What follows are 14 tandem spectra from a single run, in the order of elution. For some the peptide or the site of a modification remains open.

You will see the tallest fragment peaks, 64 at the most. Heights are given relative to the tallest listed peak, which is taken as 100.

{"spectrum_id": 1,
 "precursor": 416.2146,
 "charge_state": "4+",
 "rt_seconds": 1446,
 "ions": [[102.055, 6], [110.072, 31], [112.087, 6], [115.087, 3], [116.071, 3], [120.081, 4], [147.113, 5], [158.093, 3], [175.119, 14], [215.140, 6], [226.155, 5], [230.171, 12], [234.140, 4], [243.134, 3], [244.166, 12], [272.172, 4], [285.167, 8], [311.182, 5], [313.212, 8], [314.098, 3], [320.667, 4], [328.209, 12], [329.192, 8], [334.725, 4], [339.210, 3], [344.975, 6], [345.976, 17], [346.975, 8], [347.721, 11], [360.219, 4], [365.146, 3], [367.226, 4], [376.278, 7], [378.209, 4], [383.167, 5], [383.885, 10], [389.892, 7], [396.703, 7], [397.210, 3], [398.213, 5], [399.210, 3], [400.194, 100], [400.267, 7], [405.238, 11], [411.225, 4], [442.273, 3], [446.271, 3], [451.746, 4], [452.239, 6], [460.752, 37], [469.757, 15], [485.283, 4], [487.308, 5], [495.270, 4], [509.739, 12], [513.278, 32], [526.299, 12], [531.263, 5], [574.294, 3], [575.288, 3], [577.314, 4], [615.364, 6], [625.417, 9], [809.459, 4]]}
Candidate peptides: not identified

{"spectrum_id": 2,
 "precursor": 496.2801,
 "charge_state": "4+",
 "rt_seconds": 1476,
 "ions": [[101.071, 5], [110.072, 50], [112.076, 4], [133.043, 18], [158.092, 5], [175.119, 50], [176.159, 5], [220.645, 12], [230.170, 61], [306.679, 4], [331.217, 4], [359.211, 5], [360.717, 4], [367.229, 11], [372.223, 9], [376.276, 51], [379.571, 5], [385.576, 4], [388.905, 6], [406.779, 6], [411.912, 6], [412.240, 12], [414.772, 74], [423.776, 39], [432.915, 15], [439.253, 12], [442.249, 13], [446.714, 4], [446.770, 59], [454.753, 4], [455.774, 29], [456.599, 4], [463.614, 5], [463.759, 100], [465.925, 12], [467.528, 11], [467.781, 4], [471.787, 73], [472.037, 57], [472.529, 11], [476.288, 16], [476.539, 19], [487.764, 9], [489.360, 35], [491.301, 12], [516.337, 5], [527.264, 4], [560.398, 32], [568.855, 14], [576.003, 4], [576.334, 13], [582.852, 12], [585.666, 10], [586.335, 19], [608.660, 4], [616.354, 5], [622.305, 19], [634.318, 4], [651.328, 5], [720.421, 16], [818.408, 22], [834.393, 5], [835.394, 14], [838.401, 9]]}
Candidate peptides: {"(tmt)-RK(tmt)S(ph)QSHC(cam)ALK(tmt)": 0.65}
Fragment assignments: immonium Q 101.071; immonium H 110.072; immonium C(cam) 133.043; tag ion 230.170; y4++ 360.717; y1 376.276; b3-H3PO4++ 406.779; b3-H2O++ 446.770; b3++ 455.774; y6-H2O++ 463.759; prec-H3PO4++++ 471.787; prec-H3PO4++++ 13C 472.037; y2 489.360; y3 560.398; b6-H3PO4++ 582.852; y4 720.421

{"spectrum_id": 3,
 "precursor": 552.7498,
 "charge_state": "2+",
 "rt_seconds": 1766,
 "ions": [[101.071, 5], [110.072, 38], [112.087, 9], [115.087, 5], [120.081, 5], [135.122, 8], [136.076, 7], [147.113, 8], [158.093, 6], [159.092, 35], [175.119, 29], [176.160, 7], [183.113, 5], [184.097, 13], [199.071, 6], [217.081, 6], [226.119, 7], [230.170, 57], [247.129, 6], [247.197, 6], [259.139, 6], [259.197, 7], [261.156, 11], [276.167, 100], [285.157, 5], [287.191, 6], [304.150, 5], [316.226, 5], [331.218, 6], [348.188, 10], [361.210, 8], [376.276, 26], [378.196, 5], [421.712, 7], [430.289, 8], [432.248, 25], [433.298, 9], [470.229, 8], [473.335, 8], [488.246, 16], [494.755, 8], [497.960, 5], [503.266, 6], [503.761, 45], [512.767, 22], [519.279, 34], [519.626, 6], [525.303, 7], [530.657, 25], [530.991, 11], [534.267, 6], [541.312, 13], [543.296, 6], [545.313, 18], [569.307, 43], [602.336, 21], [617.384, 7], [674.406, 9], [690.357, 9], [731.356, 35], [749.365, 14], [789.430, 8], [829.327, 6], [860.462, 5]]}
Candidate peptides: {"(tmt)-GYS(ph)PDTR": 0.60}
Fragment assignments: immonium R-NH3 112.087; immonium Y 136.076; y1-NH3 158.093; y1 175.119; tag ion 230.170; y2-NH3 259.139; a1 259.197; y2 276.167; b1 287.191; b2-H2O 432.248; y4 488.246; prec-H3PO4++ 503.761; b3-H3PO4 519.279; b5-H3PO4 731.356; b5 829.327

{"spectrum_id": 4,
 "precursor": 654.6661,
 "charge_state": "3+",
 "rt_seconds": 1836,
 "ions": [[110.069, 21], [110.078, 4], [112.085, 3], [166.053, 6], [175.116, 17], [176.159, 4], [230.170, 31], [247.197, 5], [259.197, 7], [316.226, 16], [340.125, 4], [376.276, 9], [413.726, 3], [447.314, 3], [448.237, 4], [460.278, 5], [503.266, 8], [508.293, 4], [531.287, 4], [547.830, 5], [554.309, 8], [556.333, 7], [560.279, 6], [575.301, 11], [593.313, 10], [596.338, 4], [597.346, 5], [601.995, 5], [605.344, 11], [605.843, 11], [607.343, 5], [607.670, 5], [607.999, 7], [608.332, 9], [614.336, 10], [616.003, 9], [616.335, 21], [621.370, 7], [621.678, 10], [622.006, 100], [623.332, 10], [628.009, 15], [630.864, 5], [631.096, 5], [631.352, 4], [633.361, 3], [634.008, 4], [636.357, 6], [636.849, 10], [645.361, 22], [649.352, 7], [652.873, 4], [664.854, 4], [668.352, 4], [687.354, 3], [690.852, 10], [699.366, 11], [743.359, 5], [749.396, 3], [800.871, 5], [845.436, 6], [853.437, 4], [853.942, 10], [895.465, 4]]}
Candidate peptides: unknown

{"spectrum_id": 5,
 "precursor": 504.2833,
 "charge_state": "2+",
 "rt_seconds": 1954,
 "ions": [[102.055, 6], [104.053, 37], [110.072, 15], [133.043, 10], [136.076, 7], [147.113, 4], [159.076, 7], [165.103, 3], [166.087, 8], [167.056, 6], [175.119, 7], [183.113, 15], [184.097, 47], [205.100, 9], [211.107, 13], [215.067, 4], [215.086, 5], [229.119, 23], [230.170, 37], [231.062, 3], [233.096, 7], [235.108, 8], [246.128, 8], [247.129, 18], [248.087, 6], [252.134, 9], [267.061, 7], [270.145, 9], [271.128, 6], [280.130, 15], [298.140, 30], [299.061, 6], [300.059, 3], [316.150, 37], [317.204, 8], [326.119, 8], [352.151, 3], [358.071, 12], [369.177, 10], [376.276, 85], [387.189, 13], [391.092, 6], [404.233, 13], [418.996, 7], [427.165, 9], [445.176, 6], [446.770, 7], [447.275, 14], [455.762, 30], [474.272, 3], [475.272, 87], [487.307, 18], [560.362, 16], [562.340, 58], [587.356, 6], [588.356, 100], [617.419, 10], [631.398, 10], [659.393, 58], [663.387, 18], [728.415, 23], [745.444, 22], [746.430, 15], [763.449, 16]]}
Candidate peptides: unidentified

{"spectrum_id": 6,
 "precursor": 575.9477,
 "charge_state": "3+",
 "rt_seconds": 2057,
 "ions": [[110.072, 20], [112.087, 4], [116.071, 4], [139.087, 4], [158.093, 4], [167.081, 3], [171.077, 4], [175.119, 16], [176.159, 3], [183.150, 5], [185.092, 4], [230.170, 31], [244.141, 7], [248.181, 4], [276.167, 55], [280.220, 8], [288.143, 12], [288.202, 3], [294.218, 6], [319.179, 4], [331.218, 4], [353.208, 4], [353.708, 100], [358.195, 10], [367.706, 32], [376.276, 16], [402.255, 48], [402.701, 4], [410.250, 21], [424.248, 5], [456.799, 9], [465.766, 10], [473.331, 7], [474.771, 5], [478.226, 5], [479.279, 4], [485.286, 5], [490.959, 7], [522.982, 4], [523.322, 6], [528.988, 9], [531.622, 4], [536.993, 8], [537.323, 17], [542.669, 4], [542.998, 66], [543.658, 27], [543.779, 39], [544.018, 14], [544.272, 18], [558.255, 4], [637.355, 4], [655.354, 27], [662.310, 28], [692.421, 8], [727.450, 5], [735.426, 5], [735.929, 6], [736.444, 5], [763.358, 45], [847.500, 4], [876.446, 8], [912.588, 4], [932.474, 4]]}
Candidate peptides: {"(tmt)-TAPSS(ph)PLTSPSDTR": 0.75, "(tmt)-TAPS(ph)SPLTSPSDTR": 0.20}
Protein match: Testis-expressed protein 2 (Tex2, Q6ZPJ0)
Position in protein: 261-274
Protein's organism: Mus musculus
Fragment assignments for the leading candidate: immonium R-NH3 112.087; y1-NH3 158.093; y1 175.119; tag ion 230.170; y2 276.167; y5++ 288.143; b1 331.218; b2 402.255; y4 478.226; y5-NH3 558.255; y6 662.310; y7 763.358; y8 876.446

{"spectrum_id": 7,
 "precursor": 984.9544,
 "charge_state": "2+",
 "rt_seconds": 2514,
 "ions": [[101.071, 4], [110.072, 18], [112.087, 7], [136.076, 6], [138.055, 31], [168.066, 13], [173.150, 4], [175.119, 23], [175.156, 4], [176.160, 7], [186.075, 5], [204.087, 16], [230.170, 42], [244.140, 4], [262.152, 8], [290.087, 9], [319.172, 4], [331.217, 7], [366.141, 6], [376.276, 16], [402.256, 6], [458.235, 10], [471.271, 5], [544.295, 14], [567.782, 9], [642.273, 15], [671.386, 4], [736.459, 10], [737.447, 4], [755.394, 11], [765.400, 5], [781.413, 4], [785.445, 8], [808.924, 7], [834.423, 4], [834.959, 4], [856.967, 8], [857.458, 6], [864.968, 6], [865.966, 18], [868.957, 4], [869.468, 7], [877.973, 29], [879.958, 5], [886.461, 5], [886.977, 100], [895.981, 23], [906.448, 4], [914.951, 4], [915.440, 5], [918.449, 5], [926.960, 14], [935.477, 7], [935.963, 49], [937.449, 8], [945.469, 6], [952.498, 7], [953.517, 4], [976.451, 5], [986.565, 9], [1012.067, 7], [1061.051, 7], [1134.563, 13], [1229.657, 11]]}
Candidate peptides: {"(tmt)-TAS(ph)LTSAASIDGS(ph)RSR": 0.35, "(tmt)-TAS(ph)LTSAASIDGSRS(ph)R": 0.35}
Fragment assignments for the leading candidate: immonium R-NH3 112.087; y1 175.119; tag ion 230.170; y2-H2O 244.140; y2 262.152; b1 331.217; b2 402.256; y5-H3PO4 544.295; y5 642.273; prec-H3PO4++ 935.963; prec-NH3++ 976.451; b11-H3PO4 1229.657

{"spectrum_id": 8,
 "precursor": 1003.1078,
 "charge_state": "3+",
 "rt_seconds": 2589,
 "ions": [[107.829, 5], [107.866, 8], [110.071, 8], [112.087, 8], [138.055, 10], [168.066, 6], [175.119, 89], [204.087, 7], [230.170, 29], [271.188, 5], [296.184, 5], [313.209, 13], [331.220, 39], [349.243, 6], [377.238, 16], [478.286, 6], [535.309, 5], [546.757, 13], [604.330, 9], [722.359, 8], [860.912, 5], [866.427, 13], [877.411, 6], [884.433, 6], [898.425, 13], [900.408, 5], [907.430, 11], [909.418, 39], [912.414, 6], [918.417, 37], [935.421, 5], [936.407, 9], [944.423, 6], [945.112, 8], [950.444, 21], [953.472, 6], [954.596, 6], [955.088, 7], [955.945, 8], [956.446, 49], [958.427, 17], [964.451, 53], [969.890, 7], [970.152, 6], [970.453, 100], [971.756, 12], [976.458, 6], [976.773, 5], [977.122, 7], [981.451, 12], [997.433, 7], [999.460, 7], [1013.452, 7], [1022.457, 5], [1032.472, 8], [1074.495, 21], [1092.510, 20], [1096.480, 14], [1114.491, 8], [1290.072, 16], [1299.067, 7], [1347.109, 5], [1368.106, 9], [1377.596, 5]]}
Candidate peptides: {"(tmt)-FTGS(ph)FDDDAEIHRDPYGEEADRR": 0.90}
Protein match: Protein transport protein Sec16A (Sec16a, E9QAT4)
Position in protein: 1339-1361
Protein's organism: Mus musculus
Fragment assignments: immonium H 110.071; immonium R-NH3 112.087; y1 175.119; tag ion 230.170; y2-H2O 313.209; y2 331.220; a1 349.243; b1 377.238; b2 478.286; b3 535.309; y9++ 546.757; b4-H3PO4 604.330; b6-H3PO4 866.427; y15-H2O++ 898.425; y15++ 907.430; b14-H3PO4++ 909.418; y16-H2O++ 955.945; prec-H3PO4+++ 970.453; b7-H3PO4 981.451; prec-NH3+++ 997.433; y17-H2O++ 1013.452; y17++ 1022.457; y9-H2O 1074.495; y9 1092.510; b8-H3PO4 1096.480; b21-H3PO4++ 1290.072; b22-H3PO4++ 1368.106

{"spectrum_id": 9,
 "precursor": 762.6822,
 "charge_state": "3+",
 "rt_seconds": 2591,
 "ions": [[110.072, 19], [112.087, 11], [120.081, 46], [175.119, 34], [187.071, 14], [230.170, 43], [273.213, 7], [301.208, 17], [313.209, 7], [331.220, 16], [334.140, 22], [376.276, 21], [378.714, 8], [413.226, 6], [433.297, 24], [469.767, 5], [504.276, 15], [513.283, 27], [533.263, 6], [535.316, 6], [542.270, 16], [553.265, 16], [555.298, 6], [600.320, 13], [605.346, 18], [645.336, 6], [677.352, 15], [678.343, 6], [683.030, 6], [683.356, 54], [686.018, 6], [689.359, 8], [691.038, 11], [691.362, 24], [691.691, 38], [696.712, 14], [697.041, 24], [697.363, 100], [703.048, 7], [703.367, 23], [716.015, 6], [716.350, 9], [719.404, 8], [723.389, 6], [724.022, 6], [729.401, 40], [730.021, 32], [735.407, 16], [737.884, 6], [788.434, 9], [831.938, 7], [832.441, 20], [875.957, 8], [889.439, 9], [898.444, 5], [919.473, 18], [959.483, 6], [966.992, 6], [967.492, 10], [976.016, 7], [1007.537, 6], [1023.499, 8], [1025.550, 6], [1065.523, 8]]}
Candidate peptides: {"(tmt)-APSDRS(ph)LS(ph)PPWEQDRR": 0.98}
Protein match: Melanoma inhibitory activity protein 2 (Mia2, Q91ZV0)
Position in protein: 1183-1198
Protein's organism: Mus musculus
Fragment assignments: immonium R-NH3 112.087; y1 175.119; tag ion 230.170; a1 273.213; b1 301.208; y2-H2O 313.209; y2 331.220; b5++ 378.714; b6-H3PO4++ 413.226; b7-H3PO4++ 469.767; y8-H2O++ 533.263; y8++ 542.270; b8-H3PO4++ 553.265; b4 600.320; prec-H3PO4+++ 730.021; y8-H2O 1065.523

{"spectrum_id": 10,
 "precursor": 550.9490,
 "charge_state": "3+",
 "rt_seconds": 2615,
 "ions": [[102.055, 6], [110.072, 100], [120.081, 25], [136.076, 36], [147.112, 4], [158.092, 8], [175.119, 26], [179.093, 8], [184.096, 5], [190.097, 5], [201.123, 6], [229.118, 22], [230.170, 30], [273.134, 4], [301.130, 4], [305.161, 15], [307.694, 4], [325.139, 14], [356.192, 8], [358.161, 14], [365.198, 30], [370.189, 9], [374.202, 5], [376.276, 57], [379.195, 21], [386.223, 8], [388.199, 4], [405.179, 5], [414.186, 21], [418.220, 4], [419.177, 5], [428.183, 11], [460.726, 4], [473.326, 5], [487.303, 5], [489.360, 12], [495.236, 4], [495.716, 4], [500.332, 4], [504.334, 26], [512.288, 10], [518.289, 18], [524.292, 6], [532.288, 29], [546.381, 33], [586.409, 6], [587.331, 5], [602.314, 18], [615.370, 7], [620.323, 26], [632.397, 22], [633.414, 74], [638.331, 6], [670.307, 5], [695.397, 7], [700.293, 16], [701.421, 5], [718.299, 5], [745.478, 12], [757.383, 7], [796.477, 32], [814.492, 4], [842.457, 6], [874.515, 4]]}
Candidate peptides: {"(tmt)-S(ph)SFSHYSGLK(tmt)": 0.60, "(tmt)-SS(ph)FSHYSGLK(tmt)": 0.30}
Protein match: SERPINE1 mRNA-binding protein 1 (Serbp1, Q9CY58)
Position in protein: 202-211
Protein's organism: Mus musculus
Fragment assignments for the leading candidate: immonium H 110.072; immonium F 120.081; immonium Y 136.076; tag ion 230.170; int HY-CO 273.134; int HY 301.130; y1 376.276; b5-H3PO4++ 379.195; b2-H3PO4 386.223; b5-H2O++ 419.177; b5++ 428.183; b6-H3PO4++ 460.726; y2 489.360; prec-H3PO4+++ 518.289; y3 546.381; b4-H3PO4 620.323; y4 633.414; b4-H2O 700.293; b4 718.299; b5-H3PO4 757.383; y5 796.477

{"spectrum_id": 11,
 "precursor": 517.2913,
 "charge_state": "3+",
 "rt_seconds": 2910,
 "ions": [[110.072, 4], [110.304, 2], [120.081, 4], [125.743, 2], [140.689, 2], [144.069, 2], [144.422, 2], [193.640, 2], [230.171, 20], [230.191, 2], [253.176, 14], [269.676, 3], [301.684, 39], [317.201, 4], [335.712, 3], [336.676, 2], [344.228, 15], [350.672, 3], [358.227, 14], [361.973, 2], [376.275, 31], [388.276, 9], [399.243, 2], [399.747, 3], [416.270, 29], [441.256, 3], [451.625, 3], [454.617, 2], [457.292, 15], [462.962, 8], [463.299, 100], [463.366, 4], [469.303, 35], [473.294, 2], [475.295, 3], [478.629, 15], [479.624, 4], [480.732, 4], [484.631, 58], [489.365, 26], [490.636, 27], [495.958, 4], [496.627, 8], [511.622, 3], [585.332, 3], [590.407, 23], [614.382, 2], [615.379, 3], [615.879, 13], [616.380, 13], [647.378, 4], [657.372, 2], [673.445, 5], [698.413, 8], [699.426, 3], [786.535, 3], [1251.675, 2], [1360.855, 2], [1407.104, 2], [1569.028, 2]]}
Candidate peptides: {"(tmt)-RFS(ph)LM(ox)TLK(tmt)": 0.80}
Fragment assignments: immonium F 120.081; b1++ 193.640; tag ion 230.171; b3-H3PO4++ 301.684; b3++ 350.672; b4-H3PO4++ 358.227; y1 376.275; b5++ 480.732; prec-H3PO4+++ 484.631; y2 489.365; prec-CH4SO+++ 495.958; y3 590.407; y4-CH4SO 673.445

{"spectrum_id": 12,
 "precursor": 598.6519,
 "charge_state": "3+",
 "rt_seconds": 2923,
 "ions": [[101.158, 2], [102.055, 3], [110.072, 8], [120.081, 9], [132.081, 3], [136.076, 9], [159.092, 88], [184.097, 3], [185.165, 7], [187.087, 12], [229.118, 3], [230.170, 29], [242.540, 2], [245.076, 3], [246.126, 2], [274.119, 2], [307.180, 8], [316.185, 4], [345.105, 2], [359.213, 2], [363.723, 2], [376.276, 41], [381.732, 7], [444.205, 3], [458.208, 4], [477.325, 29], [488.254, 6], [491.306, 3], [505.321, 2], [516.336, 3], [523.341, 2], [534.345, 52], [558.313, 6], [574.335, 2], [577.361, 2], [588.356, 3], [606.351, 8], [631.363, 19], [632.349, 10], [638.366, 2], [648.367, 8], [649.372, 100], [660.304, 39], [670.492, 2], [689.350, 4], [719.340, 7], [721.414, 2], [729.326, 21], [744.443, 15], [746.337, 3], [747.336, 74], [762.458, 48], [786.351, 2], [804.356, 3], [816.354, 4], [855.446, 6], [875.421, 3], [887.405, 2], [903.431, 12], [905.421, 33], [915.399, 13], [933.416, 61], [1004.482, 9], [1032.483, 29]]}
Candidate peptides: no peptide assigned

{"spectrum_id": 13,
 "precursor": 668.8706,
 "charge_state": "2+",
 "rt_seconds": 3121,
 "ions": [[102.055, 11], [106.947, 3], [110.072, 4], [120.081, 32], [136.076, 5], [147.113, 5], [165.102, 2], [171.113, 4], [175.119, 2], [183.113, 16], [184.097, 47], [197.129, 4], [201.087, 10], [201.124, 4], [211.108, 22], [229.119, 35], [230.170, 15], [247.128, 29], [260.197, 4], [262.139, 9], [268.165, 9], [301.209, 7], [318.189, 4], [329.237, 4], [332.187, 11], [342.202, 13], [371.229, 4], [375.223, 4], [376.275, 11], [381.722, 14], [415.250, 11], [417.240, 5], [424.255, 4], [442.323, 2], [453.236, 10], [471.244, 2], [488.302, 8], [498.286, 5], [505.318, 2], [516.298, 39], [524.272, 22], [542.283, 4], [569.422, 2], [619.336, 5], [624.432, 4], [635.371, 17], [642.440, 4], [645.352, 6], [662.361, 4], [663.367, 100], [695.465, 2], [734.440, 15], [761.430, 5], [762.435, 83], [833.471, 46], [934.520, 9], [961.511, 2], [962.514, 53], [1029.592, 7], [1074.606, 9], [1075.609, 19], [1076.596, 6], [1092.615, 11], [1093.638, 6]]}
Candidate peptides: unassigned

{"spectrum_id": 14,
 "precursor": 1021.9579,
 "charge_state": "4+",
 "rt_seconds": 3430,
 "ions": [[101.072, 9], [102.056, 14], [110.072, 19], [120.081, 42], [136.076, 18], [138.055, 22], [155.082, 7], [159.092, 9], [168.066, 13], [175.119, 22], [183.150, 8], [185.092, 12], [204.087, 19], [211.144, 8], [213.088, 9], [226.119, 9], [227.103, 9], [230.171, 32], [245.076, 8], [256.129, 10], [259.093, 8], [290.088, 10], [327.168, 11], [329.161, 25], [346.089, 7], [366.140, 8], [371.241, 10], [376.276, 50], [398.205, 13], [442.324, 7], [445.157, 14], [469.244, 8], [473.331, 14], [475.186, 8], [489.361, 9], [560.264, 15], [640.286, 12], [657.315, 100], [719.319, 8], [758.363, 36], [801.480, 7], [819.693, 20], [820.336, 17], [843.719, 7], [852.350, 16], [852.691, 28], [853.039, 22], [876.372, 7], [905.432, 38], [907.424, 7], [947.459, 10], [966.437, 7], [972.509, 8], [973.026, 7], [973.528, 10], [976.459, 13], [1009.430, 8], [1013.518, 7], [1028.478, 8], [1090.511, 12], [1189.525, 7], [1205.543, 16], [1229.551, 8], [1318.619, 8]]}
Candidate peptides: {"(tmt)-MS(ph)FAS(ph)NLNHYGM(ox)THVASVSDVLLDNAFTPPC(cam)QR": 0.25, "(tmt)-MSFAS(ph)NLNHYGM(ox)THVAS(ph)VSDVLLDNAFTPPC(cam)QR": 0.10, "(tmt)-MS(ph)FASNLNHYGM(ox)THVAS(ph)VSDVLLDNAFTPPC(cam)QR": 0.10, "(tmt)-MSFAS(ph)NLNHYGM(ox)THVASVS(ph)DVLLDNAFTPPC(cam)QR": 0.10}
Fragment assignments for the leading candidate: immonium Q 101.072; immonium H 110.072; immonium F 120.081; immonium Y 136.076; y1 175.119; tag ion 230.171; y5++ 329.161; y4 560.264; y5-NH3 640.286; y5 657.315; y6 758.363; b20+++ 852.350; b20+++ 13C 852.691; y7 905.432; y9 1090.511; y10 1205.543; y11 1318.619

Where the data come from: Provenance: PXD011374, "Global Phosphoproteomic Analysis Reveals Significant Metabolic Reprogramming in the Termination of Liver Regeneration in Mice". Species of origin: Mus musculus. The sample: material: liver; extract: phosphopeptides (IMAC enrichment). Cleaved with trypsin. Instrument and fragmentation method: Q Exactive Plus, HCD.